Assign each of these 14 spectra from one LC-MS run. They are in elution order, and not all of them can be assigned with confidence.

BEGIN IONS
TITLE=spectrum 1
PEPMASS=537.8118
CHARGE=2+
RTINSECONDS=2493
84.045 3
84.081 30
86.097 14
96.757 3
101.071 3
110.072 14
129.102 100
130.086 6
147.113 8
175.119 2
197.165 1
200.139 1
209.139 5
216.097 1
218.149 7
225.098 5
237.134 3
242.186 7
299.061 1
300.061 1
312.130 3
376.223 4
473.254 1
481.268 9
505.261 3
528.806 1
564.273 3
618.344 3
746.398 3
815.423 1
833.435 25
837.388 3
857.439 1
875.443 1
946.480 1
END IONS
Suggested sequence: none found
Observed mass: 1073.609 Da

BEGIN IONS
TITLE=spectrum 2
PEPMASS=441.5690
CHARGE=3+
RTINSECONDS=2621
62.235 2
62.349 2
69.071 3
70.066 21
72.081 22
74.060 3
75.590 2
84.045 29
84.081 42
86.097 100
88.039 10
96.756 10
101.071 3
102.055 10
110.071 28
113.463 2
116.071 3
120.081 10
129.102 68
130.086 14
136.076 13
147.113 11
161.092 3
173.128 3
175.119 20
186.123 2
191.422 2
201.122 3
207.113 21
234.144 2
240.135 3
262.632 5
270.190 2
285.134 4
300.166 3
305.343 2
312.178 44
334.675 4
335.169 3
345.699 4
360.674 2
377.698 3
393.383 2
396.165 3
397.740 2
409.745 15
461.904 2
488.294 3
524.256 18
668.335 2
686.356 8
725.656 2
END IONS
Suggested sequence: RLNSQSIPDHR
Probability: 0.80
Not ruled out: nothing close
Observed mass: 1321.685 Da
Annotated peaks:
y1: 175.119
y2: 312.178
y4: 524.256
y4^2: 262.632
b2: 270.190
b5^2: 300.166
b6: 686.356
b6-18^2: 334.675
b6-17^2: 335.169
int(SI-28): 173.128
int(SI): 201.122
Imm-P: 70.066
Imm-Q-17: 84.045
Imm-L/I: 86.097
Imm-D: 88.039
Imm-Q: 101.071
Imm-H: 110.071

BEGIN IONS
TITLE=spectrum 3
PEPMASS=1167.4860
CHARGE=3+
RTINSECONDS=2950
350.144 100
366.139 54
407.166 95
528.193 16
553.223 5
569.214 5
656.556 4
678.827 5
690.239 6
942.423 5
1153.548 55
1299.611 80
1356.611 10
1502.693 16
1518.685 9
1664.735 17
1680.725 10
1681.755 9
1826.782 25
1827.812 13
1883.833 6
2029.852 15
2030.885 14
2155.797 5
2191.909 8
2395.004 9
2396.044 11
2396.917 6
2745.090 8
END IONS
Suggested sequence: no peptide assigned
Observed mass: 3499.436 Da

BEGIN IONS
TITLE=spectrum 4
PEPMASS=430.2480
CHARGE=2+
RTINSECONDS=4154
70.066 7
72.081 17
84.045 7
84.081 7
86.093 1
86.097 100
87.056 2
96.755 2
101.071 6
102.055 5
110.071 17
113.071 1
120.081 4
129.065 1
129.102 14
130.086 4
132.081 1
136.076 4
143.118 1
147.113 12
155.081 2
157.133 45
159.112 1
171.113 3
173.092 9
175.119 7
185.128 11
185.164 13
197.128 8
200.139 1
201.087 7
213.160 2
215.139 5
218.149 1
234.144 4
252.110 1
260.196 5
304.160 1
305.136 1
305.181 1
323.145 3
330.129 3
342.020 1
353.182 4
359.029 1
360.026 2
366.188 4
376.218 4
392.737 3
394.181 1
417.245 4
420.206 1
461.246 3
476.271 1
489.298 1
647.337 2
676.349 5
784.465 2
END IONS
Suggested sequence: VINIDASK
Probability: 0.70
Not ruled out: ELQISAAK 0.05
Different peptides fit this precursor.
Observed mass: 858.481 Da
Annotated peaks (best match):
y1: 147.113
y2: 234.144
y3: 305.181
y4: 420.206
y6: 647.337
b2: 213.160
y1-18: 129.102
y1-17: 130.086
a2: 185.164
Imm-V: 72.081
Imm-K-17: 84.081
Imm-L/I: 86.097
Imm-N: 87.056

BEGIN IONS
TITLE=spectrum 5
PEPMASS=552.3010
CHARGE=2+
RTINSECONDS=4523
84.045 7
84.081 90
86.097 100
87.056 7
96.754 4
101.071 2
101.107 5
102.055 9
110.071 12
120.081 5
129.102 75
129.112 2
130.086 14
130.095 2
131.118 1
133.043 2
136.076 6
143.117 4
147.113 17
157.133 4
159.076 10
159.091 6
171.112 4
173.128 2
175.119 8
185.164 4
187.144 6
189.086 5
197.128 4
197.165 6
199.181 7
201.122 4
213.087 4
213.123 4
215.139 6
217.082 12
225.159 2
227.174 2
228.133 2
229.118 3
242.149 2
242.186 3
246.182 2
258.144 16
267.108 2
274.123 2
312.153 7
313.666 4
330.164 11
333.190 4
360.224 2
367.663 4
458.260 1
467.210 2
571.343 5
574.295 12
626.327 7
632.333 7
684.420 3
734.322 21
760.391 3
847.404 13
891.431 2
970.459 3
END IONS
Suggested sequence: not identified
Observed mass: 1102.587 Da
Some peaks fit a peptide that may have been co-isolated: KLSEIINTEHENVK (3+, m/z 551.96): y1 147.113, b2 242.186, y2 246.182, y3 360.224, b4 458.260, b5 571.343, y5 626.327, y8 970.459

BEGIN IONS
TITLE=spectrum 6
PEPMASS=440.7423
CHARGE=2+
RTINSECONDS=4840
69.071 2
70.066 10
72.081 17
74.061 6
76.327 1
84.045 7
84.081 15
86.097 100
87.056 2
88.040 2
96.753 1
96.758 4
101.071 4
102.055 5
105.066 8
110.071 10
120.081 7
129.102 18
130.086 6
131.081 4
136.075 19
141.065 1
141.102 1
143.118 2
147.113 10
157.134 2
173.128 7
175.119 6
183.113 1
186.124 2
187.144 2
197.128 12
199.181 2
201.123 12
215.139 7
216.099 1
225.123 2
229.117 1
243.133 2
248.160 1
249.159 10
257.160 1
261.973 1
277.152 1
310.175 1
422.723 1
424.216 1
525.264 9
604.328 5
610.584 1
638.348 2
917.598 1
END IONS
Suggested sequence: ELITNYK
Probability: 0.85
Not ruled out: nothing close
Observed mass: 879.470 Da
Residues whose order the peaks leave open: E1-L2
Annotated peaks:
y1: 147.113
y2: 310.175
y3: 424.216
y4: 525.264
y5: 638.348
b2: 243.133
y1-18: 129.102
y1-17: 130.086
b2-18: 225.123
a1: 102.055
a2: 215.139
int(TN): 216.099
Imm-T: 74.061
Imm-E-18: 84.045
Imm-K-17: 84.081
Imm-L/I: 86.097
Imm-N: 87.056
Imm-Y: 136.075

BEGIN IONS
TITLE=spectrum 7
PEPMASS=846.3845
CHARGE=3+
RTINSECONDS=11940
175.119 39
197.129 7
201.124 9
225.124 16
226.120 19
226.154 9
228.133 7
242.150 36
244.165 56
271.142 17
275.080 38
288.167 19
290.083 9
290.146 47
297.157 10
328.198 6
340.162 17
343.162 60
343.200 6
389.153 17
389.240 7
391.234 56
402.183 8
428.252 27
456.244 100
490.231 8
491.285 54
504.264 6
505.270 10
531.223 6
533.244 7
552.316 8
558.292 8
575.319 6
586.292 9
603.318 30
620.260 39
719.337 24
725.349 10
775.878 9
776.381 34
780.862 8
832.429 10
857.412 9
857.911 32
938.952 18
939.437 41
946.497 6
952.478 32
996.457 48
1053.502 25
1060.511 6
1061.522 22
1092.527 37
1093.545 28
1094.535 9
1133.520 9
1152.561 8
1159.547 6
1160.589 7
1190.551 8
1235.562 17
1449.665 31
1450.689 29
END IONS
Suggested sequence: unidentified
Observed mass: 2536.132 Da

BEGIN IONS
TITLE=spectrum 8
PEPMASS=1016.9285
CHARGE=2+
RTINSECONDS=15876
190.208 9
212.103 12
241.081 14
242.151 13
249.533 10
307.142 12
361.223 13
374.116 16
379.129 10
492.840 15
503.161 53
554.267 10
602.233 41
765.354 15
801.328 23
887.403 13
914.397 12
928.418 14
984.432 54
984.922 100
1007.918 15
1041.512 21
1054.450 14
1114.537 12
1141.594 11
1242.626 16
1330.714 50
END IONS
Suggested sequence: unidentified
Observed mass: 2031.842 Da

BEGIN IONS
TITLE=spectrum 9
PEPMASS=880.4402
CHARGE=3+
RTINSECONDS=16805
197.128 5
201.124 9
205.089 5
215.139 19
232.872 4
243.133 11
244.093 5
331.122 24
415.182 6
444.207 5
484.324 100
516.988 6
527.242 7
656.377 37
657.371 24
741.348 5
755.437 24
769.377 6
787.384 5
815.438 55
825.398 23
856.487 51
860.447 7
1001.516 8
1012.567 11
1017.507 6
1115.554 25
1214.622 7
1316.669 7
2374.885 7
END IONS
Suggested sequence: none found
Observed mass: 2638.299 Da

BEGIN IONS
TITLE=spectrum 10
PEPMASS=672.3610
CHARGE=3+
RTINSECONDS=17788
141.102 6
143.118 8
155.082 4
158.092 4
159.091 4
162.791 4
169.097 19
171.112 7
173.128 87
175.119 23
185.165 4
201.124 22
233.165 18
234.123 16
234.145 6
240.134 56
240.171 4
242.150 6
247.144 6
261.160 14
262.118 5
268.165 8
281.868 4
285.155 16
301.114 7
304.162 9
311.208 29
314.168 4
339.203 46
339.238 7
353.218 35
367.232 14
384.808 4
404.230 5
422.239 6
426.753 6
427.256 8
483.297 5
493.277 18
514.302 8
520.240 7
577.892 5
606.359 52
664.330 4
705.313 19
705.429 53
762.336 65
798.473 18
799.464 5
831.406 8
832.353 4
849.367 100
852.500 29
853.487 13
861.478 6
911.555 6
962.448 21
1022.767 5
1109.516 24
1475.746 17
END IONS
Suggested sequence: none found
Observed mass: 2014.061 Da

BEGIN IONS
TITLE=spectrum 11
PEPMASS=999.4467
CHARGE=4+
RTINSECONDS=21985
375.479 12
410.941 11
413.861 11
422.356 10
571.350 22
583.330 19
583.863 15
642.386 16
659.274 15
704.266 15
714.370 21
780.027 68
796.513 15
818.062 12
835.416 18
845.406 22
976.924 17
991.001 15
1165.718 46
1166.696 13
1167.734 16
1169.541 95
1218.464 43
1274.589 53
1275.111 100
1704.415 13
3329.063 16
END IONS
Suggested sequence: unassigned
Observed mass: 3993.758 Da

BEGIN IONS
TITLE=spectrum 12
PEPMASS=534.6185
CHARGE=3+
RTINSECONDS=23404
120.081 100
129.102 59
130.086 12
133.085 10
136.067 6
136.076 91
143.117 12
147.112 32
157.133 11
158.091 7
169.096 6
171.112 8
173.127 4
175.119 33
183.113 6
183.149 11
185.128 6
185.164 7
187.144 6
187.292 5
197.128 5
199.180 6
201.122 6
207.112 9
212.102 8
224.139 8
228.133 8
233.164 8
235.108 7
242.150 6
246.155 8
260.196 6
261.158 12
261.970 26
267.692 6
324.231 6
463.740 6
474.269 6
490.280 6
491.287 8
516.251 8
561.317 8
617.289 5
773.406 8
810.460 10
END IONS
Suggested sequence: none found
Observed mass: 1600.834 Da

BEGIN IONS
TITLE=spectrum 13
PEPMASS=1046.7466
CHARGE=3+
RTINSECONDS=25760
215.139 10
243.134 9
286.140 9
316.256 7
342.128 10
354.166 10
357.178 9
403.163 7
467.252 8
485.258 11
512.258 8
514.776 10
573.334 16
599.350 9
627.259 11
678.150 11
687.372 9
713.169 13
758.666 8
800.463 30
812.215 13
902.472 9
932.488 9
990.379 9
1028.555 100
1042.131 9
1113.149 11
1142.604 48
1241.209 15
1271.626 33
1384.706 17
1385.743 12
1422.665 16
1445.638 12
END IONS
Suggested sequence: unassigned
Observed mass: 3137.218 Da

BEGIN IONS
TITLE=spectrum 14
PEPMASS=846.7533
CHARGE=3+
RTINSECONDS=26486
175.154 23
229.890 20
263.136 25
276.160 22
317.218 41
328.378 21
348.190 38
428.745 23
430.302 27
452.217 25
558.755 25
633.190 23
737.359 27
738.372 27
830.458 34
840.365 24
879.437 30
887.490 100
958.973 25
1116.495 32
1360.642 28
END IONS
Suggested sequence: no confident match
Observed mass: 2537.238 Da

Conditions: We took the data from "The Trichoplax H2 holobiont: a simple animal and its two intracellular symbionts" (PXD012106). Sampled organism(s): Trichoplax sp. H2. Sample conditions: material: whole animals. Proteins were cut into peptides with trypsin. The peptide ions were fragmented by HCD; the mass spectrometer was Q Exactive.